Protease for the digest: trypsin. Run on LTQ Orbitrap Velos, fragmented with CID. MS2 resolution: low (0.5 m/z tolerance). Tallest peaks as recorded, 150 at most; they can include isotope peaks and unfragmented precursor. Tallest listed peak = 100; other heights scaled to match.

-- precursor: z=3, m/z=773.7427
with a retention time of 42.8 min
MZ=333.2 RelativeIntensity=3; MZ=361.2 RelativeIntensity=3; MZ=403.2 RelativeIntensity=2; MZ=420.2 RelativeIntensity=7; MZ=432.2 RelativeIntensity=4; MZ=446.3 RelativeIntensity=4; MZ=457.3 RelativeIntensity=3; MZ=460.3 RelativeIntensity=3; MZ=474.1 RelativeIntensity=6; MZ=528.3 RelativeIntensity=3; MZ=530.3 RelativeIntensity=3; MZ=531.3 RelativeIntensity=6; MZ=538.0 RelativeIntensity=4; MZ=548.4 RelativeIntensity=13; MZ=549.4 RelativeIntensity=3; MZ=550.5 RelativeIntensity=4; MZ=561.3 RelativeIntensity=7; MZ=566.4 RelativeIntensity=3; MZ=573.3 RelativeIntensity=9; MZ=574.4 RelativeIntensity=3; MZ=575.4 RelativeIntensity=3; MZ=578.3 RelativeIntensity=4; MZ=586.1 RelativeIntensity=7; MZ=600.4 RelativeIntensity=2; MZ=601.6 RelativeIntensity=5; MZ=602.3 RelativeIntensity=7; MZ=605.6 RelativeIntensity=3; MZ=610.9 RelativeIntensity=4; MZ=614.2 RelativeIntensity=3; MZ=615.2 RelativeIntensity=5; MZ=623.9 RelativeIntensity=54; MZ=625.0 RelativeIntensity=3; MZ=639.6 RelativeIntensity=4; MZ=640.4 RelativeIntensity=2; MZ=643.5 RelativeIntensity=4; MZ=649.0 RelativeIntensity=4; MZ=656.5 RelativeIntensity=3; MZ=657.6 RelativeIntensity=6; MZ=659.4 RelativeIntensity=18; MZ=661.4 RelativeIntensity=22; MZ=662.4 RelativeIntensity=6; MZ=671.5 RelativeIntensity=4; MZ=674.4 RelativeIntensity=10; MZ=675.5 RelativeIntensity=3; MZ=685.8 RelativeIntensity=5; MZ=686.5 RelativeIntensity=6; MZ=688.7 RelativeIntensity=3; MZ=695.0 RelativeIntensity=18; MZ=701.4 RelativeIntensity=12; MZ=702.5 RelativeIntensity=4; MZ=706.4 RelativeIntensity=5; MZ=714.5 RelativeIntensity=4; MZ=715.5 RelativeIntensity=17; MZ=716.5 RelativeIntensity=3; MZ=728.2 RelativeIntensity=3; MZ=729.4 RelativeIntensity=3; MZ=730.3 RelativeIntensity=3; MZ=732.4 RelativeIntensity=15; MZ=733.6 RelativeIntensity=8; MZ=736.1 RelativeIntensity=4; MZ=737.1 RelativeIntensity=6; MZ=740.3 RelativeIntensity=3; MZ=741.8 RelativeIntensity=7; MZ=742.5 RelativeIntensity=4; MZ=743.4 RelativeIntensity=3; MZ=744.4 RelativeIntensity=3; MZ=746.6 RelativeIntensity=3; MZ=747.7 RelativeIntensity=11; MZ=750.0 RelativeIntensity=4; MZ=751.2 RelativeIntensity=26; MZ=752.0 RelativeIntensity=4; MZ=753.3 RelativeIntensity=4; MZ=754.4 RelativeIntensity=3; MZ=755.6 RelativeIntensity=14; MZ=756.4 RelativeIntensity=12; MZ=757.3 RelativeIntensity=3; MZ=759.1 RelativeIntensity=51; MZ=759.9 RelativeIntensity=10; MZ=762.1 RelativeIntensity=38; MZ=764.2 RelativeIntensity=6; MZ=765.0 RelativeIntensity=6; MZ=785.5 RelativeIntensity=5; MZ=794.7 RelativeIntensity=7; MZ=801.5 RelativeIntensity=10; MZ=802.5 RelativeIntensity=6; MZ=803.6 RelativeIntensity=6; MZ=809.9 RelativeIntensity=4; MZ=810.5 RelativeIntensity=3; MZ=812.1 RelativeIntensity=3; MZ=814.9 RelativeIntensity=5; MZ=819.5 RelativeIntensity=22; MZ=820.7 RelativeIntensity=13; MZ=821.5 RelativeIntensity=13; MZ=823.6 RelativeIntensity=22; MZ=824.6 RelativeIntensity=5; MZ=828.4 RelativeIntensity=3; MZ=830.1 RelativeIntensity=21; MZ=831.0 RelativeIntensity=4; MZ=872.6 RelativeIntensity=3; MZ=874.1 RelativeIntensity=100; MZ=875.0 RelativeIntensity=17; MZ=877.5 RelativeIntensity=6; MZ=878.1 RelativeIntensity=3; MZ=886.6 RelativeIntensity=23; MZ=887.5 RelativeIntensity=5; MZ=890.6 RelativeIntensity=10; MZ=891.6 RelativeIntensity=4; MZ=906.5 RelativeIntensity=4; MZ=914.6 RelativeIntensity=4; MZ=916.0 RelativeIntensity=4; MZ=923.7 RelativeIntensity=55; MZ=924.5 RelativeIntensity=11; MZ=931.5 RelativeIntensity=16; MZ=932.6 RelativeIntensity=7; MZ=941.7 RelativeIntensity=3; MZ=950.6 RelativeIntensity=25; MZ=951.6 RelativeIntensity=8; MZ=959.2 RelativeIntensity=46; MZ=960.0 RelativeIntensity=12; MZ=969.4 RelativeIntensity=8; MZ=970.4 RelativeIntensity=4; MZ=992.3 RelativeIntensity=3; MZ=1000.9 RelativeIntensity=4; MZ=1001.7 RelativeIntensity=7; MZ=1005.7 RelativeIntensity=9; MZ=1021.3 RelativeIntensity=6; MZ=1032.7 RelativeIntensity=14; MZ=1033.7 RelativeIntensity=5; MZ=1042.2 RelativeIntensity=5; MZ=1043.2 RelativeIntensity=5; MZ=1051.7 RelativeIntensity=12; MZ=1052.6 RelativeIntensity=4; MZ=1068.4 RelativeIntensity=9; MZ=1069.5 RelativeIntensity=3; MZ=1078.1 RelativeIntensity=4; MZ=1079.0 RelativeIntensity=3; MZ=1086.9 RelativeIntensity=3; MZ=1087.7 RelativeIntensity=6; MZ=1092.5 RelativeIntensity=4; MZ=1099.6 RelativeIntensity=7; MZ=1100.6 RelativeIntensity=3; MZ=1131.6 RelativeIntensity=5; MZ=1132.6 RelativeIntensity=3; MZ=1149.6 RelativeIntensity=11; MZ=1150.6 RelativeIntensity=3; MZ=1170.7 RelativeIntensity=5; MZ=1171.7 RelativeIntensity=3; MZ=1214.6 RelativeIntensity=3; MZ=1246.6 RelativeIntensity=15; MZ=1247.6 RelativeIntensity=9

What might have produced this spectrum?
KLAAFAVTEPAAGSDASAIQTTAK (almost certain)

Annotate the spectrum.
y4 at 420.2, y5 at 548.4, y5 M+1 at 549.4, b6 at 602.3, y6 at 661.4, y6 M+1 at 662.4, y15++ at 695.0, b7 at 701.4, b7 M+1 at 702.5, b15++ at 715.5, y7 at 732.4, y7 M+1 at 733.6, b16++ at 751.2, y16++ at 759.1, y8 at 819.5, b18++ at 830.1, b19++ at 886.6, y9 at 890.6, y9 M+1 at 891.6, b9 at 931.5, b9 M+1 at 932.6, b20++ at 950.6, y10 at 1005.7, b22++ at 1051.7, y11 at 1092.5, b11 at 1099.6, b11 M+1 at 1100.6, y12 at 1149.6, y12 M+1 at 1150.6, b12 at 1170.7, b12 M+1 at 1171.7

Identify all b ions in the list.
b6, b7, b9, b11, b12, b15, b16, b18, b19, b20 and b22.

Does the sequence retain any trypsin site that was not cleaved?
1 skipped, after K1.

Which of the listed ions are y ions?
y4, y5, y6, y7, y8, y9, y10, y11, y12, y15 and y16.